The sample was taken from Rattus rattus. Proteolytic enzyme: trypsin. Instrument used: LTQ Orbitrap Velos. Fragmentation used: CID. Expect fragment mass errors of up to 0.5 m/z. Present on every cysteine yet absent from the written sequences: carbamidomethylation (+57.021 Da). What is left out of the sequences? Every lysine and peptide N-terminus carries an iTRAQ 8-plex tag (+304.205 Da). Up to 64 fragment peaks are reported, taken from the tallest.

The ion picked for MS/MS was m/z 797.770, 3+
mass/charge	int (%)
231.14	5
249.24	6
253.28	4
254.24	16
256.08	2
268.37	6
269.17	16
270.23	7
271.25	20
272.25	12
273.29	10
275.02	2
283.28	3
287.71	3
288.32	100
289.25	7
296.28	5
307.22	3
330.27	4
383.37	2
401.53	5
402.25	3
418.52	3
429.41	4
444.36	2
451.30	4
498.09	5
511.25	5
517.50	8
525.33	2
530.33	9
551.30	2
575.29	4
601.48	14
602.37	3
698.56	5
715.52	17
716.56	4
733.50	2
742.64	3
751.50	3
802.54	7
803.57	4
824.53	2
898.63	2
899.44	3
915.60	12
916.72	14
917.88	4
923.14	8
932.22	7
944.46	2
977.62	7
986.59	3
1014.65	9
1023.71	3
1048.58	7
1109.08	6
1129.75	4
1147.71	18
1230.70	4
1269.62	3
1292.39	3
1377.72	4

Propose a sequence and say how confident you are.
{"IVEDSEAVTEVLSNAELLR": "99%"}

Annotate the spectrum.
271.25  y2-NH3
288.32  y2
383.37  y3-H2O
401.53  y3
418.52  b1
517.50  b2
530.33  y4
601.48  y5
602.37  y5 iso1
715.52  y6
716.56  y6 iso1
733.50  a4
802.54  y7
803.57  y7 iso1
898.63  y8-NH3
915.60  y8
977.62  b6
1014.65  y9
1048.58  b7
1129.75  b8-H2O
1147.71  b8
1377.72  b10

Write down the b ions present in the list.
b1, b2, b6, b7, b8 and b10.